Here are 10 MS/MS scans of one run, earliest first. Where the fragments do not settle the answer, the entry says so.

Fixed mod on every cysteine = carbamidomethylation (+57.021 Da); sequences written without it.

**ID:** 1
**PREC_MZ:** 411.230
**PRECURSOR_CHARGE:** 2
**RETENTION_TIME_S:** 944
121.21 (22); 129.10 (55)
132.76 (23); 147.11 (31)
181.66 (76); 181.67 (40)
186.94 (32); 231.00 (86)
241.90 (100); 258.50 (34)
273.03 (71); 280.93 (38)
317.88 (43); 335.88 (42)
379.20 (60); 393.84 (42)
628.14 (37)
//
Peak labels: none made
Interpretation: unidentified

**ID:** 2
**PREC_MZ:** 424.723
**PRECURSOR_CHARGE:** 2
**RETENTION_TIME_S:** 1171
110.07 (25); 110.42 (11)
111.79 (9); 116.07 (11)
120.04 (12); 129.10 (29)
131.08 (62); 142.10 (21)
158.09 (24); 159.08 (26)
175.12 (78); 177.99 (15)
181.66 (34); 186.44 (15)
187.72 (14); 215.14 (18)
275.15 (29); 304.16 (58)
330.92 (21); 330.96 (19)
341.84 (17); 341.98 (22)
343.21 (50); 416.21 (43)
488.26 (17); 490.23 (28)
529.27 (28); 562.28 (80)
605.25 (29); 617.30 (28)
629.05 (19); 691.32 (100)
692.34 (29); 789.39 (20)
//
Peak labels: y1 at 175.12, y5 at 529.27, y6 at 692.34, b5 at 617.30, y1-NH3 at 158.09, p-NH3++ at 416.21
Interpretation: RYPEAGR (confidence 80%) or something else (confidence 20%)

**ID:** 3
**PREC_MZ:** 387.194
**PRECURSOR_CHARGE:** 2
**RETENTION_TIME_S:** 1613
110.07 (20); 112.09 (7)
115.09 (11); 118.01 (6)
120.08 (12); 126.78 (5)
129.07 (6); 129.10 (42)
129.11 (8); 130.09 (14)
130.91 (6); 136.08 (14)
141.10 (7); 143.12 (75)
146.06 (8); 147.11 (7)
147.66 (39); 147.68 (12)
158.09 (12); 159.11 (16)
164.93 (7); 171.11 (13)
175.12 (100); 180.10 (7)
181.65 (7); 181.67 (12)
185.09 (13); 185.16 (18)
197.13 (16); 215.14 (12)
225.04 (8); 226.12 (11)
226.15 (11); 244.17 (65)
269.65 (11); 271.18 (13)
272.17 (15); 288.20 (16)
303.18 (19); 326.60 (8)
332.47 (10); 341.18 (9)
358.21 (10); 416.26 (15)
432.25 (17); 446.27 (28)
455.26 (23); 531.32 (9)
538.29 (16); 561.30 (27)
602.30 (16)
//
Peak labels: y1 at 175.12, y2 at 288.20, y4 at 446.27, y5 at 561.30, y1-NH3 at 158.09, y2-NH3 at 271.18, a2 at 185.09, immonium R-NH3 at 112.09
Interpretation: DPDSALR (confidence 50%) or DPDSAIR (confidence 10%) or something else (confidence 40%)

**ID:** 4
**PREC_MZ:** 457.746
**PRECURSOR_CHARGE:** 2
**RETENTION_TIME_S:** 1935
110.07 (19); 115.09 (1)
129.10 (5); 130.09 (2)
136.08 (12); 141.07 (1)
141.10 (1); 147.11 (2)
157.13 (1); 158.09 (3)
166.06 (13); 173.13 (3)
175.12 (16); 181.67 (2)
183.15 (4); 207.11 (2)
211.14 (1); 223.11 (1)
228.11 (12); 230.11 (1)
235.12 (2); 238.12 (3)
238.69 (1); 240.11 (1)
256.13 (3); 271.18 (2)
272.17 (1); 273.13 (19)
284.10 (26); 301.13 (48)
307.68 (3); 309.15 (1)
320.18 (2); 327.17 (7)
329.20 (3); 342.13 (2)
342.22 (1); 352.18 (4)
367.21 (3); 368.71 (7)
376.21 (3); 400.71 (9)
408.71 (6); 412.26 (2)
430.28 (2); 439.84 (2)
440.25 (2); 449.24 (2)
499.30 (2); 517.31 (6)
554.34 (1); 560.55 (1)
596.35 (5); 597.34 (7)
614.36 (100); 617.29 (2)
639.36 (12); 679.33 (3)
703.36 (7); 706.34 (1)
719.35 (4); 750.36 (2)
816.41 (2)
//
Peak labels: y1 at 175.12, y4 at 430.28, y5 at 517.31, y6 at 614.36, y6++ at 307.68, y7++ at 376.21, b2 at 301.13, y1-NH3 at 158.09, y2-NH3 at 271.18, y3-NH3 at 342.22, y5-H2O at 499.30, y6-H2O at 596.35, y6-NH3 at 597.34, y7-H2O++ at 367.21, a2 at 273.13, int SAA at 230.11, int HP at 235.12, int PSA-H2O at 238.12, int PSA at 256.13, int PSAA at 327.17, immonium H at 110.07, immonium Y at 136.08
Interpretation: YHPSAALR (confidence 90%)

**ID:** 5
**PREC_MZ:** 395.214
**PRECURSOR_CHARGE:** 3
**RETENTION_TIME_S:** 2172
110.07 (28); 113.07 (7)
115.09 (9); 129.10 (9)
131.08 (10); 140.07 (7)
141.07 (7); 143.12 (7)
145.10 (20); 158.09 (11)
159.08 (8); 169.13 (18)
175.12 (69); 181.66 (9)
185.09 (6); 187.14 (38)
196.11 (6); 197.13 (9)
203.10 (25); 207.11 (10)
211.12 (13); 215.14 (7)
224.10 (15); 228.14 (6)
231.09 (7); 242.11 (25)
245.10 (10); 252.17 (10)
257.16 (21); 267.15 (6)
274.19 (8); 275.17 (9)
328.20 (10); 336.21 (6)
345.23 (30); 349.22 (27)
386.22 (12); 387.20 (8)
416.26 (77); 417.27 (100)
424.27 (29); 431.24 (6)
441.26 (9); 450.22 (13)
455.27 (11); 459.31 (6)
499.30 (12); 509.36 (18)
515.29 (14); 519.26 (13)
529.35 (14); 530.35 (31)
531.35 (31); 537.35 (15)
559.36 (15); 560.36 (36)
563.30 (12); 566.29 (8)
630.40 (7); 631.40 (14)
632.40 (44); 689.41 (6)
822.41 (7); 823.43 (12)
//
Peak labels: none made
Interpretation: no reliable match

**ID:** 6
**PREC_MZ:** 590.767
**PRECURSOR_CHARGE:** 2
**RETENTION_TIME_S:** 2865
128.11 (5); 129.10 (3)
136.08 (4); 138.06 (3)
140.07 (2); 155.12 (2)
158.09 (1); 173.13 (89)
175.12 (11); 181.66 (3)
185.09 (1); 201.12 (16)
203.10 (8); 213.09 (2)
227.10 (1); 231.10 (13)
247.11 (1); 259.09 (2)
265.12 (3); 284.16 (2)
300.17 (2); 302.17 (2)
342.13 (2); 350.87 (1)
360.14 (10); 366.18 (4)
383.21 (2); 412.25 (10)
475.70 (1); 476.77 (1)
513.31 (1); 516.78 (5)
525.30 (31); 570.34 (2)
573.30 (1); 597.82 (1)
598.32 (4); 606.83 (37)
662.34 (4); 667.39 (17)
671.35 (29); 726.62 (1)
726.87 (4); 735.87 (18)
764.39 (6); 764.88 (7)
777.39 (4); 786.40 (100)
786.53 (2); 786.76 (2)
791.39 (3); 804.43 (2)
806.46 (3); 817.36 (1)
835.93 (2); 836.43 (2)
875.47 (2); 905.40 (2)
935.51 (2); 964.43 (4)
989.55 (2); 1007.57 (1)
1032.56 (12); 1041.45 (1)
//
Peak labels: none made
Interpretation: none found

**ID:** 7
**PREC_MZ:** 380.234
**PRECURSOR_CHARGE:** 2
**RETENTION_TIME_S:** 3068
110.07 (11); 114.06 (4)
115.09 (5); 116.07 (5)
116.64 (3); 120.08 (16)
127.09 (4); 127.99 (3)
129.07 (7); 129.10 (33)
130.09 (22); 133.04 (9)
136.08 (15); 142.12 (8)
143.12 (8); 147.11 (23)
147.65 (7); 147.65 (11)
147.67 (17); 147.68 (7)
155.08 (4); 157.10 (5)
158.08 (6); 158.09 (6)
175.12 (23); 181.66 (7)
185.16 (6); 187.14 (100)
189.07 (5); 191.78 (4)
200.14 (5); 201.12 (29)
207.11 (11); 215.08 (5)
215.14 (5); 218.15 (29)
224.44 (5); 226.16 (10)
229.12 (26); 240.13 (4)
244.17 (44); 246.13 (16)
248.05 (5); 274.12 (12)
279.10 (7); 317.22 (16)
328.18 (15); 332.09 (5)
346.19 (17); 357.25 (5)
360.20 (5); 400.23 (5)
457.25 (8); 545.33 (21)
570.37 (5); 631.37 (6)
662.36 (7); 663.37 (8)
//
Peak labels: y1 at 147.11, y2 at 218.15, y3 at 317.22, y5 at 545.33, b2 at 215.14, y1-H2O at 129.10, y1-NH3 at 130.09, y2-H2O at 200.14, y2-NH3 at 201.12, a2 at 187.14, int DLV at 328.18
Interpretation: TIDLVAK (confidence 35%) or something else (confidence 65%)

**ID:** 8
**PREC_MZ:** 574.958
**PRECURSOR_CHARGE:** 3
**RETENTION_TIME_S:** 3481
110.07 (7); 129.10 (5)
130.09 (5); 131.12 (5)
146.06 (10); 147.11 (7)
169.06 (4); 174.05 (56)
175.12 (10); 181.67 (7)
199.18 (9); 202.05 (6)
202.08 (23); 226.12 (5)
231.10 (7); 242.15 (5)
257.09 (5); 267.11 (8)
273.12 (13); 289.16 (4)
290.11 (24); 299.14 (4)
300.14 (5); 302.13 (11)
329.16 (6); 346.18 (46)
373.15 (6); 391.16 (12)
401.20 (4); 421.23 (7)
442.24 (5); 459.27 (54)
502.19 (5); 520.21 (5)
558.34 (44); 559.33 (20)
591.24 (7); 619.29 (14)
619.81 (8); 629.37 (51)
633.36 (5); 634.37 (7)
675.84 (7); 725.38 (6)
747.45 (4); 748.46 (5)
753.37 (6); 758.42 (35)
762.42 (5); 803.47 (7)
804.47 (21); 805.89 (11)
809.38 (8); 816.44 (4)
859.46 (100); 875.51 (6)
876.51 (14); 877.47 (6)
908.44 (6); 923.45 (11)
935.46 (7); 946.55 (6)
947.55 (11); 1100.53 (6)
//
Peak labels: none made
Interpretation: unknown

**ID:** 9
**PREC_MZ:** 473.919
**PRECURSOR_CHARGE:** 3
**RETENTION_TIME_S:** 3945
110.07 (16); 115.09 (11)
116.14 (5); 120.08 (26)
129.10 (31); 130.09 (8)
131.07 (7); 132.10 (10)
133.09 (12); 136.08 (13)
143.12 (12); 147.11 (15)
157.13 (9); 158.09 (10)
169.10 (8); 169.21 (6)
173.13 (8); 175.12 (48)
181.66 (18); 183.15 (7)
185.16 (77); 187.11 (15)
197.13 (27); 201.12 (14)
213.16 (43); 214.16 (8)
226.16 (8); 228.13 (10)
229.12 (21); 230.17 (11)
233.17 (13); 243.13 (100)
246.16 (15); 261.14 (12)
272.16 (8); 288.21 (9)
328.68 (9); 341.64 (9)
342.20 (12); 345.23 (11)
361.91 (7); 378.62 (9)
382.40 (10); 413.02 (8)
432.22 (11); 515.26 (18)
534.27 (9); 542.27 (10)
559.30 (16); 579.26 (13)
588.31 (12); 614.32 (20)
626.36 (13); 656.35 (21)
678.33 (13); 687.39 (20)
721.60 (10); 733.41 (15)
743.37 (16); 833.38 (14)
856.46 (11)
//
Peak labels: none made
Interpretation: unknown

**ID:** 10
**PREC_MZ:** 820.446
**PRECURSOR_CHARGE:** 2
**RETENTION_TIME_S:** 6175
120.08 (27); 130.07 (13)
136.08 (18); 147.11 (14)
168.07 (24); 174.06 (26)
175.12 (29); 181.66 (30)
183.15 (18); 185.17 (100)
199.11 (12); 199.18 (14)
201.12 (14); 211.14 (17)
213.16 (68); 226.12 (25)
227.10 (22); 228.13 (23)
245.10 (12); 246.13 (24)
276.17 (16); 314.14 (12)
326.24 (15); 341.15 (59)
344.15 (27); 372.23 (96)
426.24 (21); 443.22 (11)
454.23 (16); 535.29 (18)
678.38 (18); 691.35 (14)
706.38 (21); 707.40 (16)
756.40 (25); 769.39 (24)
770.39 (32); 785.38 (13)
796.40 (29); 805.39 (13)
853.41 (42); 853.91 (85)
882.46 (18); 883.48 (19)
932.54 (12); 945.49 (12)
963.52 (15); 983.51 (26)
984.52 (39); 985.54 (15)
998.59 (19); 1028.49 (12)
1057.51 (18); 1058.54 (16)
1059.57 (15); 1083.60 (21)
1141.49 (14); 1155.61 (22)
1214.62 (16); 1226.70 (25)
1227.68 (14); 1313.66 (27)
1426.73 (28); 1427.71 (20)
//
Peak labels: none made
Interpretation: no peptide assigned

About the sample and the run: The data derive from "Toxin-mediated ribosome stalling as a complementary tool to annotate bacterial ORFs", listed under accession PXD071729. Sample species: Mycobacterium tuberculosis H37Rv. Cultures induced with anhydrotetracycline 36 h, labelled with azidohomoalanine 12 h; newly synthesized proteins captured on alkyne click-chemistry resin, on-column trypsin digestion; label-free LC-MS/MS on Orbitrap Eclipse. Digest: trypsin. Spectrometer: Orbitrap Eclipse.